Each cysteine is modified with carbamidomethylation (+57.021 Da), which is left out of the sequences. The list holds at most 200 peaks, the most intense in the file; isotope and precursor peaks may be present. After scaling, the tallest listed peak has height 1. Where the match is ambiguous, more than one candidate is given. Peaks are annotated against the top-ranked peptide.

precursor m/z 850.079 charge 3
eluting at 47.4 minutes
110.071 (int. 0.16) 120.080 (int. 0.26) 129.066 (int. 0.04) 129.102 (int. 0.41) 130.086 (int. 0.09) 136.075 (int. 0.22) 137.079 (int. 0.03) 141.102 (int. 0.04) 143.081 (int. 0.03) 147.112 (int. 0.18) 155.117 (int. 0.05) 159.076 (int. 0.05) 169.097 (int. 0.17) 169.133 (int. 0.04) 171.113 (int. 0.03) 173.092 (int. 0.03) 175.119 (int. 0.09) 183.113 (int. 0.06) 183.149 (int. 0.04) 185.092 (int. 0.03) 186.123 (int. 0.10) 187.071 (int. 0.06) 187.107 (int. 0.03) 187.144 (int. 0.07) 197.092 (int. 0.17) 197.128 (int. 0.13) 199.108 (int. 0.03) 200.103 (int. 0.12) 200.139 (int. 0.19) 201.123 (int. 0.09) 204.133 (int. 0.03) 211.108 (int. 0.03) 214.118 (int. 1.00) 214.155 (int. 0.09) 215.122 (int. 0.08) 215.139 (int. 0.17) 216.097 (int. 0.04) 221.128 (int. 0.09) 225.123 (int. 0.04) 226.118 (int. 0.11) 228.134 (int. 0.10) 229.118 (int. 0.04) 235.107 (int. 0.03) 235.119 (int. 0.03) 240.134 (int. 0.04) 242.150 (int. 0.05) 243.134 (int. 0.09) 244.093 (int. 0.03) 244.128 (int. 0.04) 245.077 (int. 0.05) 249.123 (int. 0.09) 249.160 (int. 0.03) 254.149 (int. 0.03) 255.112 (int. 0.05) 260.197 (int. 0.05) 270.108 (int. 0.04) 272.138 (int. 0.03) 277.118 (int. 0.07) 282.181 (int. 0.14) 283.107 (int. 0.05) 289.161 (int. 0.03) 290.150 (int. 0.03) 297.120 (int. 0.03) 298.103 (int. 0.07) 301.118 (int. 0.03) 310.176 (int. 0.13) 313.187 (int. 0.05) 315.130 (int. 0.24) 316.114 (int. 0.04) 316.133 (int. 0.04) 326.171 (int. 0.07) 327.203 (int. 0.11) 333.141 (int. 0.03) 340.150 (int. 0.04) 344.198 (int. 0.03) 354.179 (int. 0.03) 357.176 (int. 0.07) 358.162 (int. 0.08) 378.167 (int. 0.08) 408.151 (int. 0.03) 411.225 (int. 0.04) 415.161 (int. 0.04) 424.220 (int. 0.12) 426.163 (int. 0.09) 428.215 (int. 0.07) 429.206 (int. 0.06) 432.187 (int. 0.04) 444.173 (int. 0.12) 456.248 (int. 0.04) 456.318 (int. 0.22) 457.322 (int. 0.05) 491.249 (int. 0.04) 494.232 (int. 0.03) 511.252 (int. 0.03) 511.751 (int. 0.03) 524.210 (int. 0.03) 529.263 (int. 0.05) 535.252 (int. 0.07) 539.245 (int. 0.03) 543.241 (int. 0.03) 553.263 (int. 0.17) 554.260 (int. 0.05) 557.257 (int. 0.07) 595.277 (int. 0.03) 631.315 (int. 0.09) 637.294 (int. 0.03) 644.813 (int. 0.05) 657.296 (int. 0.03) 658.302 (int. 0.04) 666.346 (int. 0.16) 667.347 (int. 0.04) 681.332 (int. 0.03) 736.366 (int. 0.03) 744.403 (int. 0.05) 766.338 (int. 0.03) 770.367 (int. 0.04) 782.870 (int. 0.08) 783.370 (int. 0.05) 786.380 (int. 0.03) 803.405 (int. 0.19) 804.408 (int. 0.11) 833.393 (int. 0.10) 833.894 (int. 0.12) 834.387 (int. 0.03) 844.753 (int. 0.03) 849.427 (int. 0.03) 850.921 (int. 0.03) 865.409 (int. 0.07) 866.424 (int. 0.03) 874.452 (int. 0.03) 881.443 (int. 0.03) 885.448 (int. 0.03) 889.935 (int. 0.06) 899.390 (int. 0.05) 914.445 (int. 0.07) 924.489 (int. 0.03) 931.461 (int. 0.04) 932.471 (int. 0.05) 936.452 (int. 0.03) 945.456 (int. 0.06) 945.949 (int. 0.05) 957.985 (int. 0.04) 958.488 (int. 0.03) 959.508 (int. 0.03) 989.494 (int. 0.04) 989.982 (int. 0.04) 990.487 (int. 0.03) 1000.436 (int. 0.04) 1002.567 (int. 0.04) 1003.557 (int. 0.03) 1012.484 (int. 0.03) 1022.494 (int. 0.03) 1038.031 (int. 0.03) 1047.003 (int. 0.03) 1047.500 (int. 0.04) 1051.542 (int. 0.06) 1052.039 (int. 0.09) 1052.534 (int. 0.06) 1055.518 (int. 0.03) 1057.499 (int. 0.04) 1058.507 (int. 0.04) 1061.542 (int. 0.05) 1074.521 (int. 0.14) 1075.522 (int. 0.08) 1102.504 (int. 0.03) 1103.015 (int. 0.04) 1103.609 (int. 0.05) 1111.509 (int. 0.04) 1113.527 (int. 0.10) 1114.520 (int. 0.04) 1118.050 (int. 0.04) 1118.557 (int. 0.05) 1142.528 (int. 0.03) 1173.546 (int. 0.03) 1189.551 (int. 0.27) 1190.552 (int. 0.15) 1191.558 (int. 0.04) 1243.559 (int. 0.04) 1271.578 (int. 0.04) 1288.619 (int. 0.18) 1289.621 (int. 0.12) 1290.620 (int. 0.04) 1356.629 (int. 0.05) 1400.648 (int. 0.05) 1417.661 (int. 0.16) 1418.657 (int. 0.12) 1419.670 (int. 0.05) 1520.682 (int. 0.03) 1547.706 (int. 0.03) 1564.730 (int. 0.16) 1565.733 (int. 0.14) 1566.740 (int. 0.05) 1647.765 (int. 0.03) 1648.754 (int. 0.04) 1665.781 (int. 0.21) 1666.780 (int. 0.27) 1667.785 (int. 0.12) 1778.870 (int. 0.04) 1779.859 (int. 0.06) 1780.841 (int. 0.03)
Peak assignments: y1 +K = 147.11 | y2 +Y = 310.18 | y3 +N = 424.22 | y4 +E = 553.26 | y5 +I = 666.35 | y6 +H = 803.41 | y7 +Q = 931.46 | y8 +E(me) = 1074.52 | y9 +D = 1189.55 | y9 2+ = 595.28 | y10 +V = 1288.62 | y10 2+ = 644.81 | y11 +E = 1417.66 | y12 +F = 1564.73 | y12 2+ = 782.87 | y13 +T = 1665.78 | y13 2+ = 833.39 | y14 +I = 1778.87 | y14 2+ = 889.94 | y17 2+ +DAQ = 1047.00 | y18 2+ +E = 1111.51 | b2 +VN = 214.12 | b3 +I = 327.20 | b4 +E = 456.25 | b7 +DAQ = 770.37 | y1-H2O = 129.10 | y1-NH3 = 130.09 | y4-H2O = 535.25 | y6-NH3 = 786.38 | y7-NH3 = 914.45 | y8-NH3 = 1057.50 | y12-NH3 = 1547.71 | y13-H2O = 1647.77 | y13-NH3 = 1648.75 | y15-NH3 2+ = 945.46 | y18-H2O 2+ = 1102.50 | b2-NH3 = 197.09 | b8-NH3 = 866.42 | b17-NH3 2+ = 989.98 | a2 = 186.12 | internal DA-CO = 159.08 | internal DA = 187.07 | internal IT-CO = 187.14 | internal IT-H2O = 197.13 | internal AQ = 200.10 | internal NI-CO = 200.14 | internal EV-CO = 201.12 | internal EV-H2O = 211.11 | internal QI-CO = 214.16 | internal IT = 215.14 | internal EN-CO = 216.10 | internal TF-CO = 221.13 | internal IE-H2O = 225.12 | internal NI = 228.13 | internal EV = 229.12 | internal QI = 242.15 | internal IE = 243.13 | internal EN = 244.09 | internal ED = 245.08 | internal TF = 249.12 | internal FE = 277.12 | internal EDA-H2O = 298.10 | internal AQI = 313.19 | internal DAQ = 315.13 | internal EDA = 316.11 | internal IED-H2O = 340.15 | internal NIE = 357.18 | internal IED = 358.16 | internal TFE = 378.17 | internal DAQI = 428.22 | internal EDAQ = 444.17 | internal ITFE = 491.25 | internal DE(me)QH = 524.21 | immonium H = 110.07 | immonium F = 120.08 | immonium Y = 136.08 | immonium Y 13C = 137.08 | b2 13C = 215.12 | internal DAQ 13C = 316.13 | y5 13C = 667.35 | y12 2+ 13C = 783.37 | y6 13C = 804.41 | y13 2+ 13C = 833.89 | y15-NH3 2+ 13C = 945.95 | b17-NH3 2+ 13C = 990.49 | y17 2+ 13C = 1047.50 | y8-NH3 13C = 1058.51 | y8 13C = 1075.52 | y18-H2O 2+ 13C = 1103.02 | y9 13C = 1190.55 | y9 13C2 = 1191.56 | y10 13C = 1289.62 | y10 13C2 = 1290.62 | y11 13C = 1418.66 | y11 13C2 = 1419.67 | y12 13C = 1565.73 | y12 13C2 = 1566.74 | y13 13C = 1666.78 | y13 13C2 = 1667.79 | y14 13C = 1779.86
First choice: VNIEDAQITFEVDE(me)QHIENYK (confidence 0.90)
Elemental formula: C112H170N28O40 | Calculated monoisotopic mass: 2547.2129 Da | Measured neutral mass: 2547.215 Da | Order taken from the database: V1-N2, D5-Q7

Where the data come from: Species sampled: Prevotella intermedia ATCC 25611 = DSM 20706. Conditions of this sample: strain: ATCC 25611; medium: brain-heart infusion and tryptic soy broth with hemin, vitamin K and cysteine; time: 24 h growth. The protease here was trypsin. The experiment used Orbitrap Fusion Lumos as its mass spectrometer.